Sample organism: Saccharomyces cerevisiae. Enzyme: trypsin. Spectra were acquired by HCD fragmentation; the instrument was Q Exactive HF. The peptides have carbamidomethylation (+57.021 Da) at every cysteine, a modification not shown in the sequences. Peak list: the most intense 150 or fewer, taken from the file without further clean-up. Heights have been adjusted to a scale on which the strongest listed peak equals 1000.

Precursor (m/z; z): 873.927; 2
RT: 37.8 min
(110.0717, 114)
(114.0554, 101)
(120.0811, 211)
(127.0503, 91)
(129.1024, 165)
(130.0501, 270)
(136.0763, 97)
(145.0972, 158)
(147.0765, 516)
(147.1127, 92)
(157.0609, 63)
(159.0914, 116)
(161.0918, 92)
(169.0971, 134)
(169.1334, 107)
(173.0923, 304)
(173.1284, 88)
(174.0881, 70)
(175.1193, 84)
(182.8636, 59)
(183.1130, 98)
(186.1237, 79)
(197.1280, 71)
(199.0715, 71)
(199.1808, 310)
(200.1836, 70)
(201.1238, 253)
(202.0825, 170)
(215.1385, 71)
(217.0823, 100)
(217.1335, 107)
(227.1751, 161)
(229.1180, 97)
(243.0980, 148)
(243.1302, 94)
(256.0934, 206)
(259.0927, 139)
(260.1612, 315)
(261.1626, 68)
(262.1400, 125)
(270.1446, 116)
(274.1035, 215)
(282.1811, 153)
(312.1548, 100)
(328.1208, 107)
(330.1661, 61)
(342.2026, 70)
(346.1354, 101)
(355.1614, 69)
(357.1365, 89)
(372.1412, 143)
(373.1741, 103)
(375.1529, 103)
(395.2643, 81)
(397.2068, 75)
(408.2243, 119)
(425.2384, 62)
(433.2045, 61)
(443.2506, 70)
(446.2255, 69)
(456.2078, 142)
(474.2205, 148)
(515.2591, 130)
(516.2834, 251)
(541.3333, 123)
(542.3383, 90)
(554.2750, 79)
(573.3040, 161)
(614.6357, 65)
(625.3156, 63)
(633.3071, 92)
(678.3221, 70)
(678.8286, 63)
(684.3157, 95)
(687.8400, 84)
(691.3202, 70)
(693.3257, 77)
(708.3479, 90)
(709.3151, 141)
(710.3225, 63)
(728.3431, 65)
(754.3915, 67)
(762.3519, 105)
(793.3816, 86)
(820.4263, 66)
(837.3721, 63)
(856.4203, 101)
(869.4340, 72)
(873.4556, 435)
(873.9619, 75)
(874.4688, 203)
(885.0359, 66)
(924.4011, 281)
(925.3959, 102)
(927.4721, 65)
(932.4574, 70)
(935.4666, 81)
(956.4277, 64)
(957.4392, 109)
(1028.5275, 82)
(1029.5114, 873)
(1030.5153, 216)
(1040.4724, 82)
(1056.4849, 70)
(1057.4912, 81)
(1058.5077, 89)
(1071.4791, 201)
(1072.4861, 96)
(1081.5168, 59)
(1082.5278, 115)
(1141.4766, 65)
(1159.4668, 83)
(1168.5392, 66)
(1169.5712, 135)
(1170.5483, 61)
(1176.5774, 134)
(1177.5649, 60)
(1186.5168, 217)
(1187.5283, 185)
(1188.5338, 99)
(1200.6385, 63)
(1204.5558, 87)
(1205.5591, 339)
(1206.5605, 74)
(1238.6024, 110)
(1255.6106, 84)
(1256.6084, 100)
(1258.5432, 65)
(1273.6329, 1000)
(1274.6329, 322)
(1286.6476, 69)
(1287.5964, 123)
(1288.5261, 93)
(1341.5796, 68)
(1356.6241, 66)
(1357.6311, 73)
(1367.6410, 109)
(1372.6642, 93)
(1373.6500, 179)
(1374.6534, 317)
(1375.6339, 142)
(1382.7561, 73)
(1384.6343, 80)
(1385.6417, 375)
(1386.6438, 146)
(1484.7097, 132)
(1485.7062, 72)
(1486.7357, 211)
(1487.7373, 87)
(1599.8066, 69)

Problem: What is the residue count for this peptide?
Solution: The peptide is 16 residues long.

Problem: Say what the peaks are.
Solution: imm F 120.0811; b2-H2O 127.0503; y1-H2O 129.1024; y1 147.1127; b3-H2O 256.0934; b3 274.1035; internal-EVT-H2O 312.1548; internal-EVT 330.1661; b4-H2O 355.1614; b4 373.1741; internal-PGIE 397.2068; a5 446.2255; b5-H2O 456.2078; b5 474.2205; y9++ 515.2591; internal-PGIEID 625.3156; y5 633.3071; y12++ 687.8400; y6 762.3519; y14-NH3++ 793.3816; y8 932.4574; y9 1029.5114; y9 iso1 1030.5153; y10 1176.5774; y11-H2O 1255.6106; y11-NH3 1256.6084; y11 1273.6329; y11 iso1 1274.6329

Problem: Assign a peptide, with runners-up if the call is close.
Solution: GSEVTPFPGIEIDEEK
Estimated confidence: 99%
Lower-ranked matches: none

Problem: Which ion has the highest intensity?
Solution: m/z: 1273.6329 | Ion: y11 | Description: the last 11 residues (PFPGIEIDEEK), charge 1+